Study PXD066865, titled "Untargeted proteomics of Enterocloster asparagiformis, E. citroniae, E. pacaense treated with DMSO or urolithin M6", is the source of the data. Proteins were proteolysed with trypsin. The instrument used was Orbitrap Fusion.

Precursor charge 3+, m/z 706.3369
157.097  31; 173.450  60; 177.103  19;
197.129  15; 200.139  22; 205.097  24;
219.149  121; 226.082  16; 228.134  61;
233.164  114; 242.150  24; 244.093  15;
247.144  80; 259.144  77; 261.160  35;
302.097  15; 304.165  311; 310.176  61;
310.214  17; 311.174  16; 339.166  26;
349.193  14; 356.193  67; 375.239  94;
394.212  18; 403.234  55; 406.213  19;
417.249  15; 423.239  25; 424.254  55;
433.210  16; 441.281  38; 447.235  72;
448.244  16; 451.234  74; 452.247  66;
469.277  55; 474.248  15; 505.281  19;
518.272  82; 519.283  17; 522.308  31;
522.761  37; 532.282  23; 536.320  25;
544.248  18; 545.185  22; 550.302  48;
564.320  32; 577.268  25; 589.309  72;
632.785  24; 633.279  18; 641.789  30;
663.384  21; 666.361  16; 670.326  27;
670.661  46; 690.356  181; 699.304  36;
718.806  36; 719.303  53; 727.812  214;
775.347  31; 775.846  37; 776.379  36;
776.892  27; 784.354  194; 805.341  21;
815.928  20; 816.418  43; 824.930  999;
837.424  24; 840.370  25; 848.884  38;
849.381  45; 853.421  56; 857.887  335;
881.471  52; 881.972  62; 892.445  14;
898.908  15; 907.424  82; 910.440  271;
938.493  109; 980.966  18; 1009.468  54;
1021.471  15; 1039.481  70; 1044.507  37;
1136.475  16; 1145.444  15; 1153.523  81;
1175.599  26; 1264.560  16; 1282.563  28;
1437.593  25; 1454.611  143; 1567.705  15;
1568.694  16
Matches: {"VGFVFIGDENEGYTAAHYK": "near certain, 99%"}
Formula: C98H137N23O30 | Monoisotopic mass: 2115.9902 Da | Precursor error: -0.6 ppm | Intensity explained: 59% | Bonds covered: 17 of 18 | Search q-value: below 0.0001 | Protein: BMP family ABC transporter substrate-binding protein (WMQ36_02380, A0ABV1D091) | Protein positions: 70-88 | Species: Enterocloster hominis | Stretches of unproven order: Y18-K19
Assigned peaks:
y2	310.18
y3	447.24
y4	518.27
y5	589.31
y6	690.36
y7	853.42
y8	910.44
y9	1039.48
y10	1153.52
y10++	577.27
y11	1282.56
y11++	641.79
y12++	699.30
y13	1454.61
y13++	727.81
y14	1567.71
y14++	784.35
y15++	857.89
y16++	907.42
y18++	1009.47
b2	157.10
b3	304.17
b4	403.23
b5	550.30
b6	663.38
y9-H2O	1021.47
y11-H2O++	632.79
y11-NH3++	633.28
y13-NH3	1437.59
y13-H2O++	718.81
y13-NH3++	719.30
y14-H2O++	775.35
y14-NH3++	775.85
y15-H2O++	848.88
y15-NH3++	849.38
y16-NH3++	898.91
a4	375.24
a5	522.31
int GF-CO	177.10
int GF	205.10
int FV-CO	219.15
int EN-H2O	226.08
int FI-CO	233.16
int EN	244.09
int FV	247.14
int FI	261.16
int GDE	302.10
int FVF	394.21
int VFIG	417.25
int FIGD	433.21
int GFVF	451.23
Further peaks fit a co-eluting peptide: GALNIPGYRPAGIFSAGTAQR (3+), giving b3 242.15, b4 356.19, b5 469.28, y5 532.28, y8 837.42